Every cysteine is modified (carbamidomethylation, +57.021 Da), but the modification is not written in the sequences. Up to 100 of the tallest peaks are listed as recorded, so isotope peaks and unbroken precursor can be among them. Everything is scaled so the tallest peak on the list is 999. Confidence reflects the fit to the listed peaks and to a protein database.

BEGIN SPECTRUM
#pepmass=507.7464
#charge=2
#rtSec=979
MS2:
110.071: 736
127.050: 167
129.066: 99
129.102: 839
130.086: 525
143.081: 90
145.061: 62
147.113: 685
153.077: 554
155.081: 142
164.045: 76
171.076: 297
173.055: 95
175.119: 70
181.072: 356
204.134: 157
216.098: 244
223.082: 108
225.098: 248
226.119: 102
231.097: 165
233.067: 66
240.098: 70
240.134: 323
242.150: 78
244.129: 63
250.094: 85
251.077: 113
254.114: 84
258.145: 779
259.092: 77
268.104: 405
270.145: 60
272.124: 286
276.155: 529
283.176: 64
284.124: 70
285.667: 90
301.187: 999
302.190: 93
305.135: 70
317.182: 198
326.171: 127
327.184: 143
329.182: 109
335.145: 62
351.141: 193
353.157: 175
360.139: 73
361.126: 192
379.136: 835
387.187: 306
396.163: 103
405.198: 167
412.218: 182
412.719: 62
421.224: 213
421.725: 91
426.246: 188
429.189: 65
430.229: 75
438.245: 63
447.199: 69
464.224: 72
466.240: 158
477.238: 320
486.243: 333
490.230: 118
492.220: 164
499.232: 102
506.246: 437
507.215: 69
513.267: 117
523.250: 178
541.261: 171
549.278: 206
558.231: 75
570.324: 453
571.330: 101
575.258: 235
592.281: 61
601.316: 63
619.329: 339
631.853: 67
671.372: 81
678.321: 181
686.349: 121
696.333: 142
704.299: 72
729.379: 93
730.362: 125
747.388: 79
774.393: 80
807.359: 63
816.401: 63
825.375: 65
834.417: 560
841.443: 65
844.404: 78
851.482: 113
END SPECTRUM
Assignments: y1 at 147.113; y2 at 276.155; y3 at 405.198; y5 at 619.329; y6 at 747.388; y7 at 834.417; b1 at 181.072; b2 at 268.104; b3 at 396.163; y1-H2O at 129.102; y1-NH3 at 130.086; y2-H2O at 258.145; y3-H2O at 387.187; y5-H2O at 601.316; y6-H2O at 729.379; y6-NH3 at 730.362; b2-H2O at 250.094; b3-NH3 at 379.136; b4-NH3 at 492.220; b5-H2O at 592.281; a1 at 153.077; precursor-NH3(2+) at 499.232; internal SQ at 216.098; internal TE at 231.097; internal QL at 242.150; internal EE at 259.092; internal SQL at 329.182; internal TEE at 360.139; internal SQLT at 430.229; Imm-H at 110.071
Interpretation: [+43.0058]-HSQLTEEK
Certainty: 99%
Lower-ranked matches: none close
Mods: carbamylation on the N-terminus; Matched intensity: 47%; Backbone bonds with an ion: 6 of 7; From protein: Myosin-11 (MYH11, P35749); Residues: 882-889; Organism: Homo sapiens; Residues whose order the peaks leave open: L4-T5

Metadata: The specimen is from Homo sapiens. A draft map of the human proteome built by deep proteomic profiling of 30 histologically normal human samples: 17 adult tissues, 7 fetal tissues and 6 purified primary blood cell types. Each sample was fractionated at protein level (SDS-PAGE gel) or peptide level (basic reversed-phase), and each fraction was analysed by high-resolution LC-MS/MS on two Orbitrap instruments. The sample: clinical group: histologically normal; time: adult; material: prostate; extract: basic reversed-phase peptide fractionation; method: basic reversed-phase fractionation, LTQ Orbitrap Elite; fraction: 11. The proteins underwent trypsin digestion. Tandem mass spectra were obtained by HCD.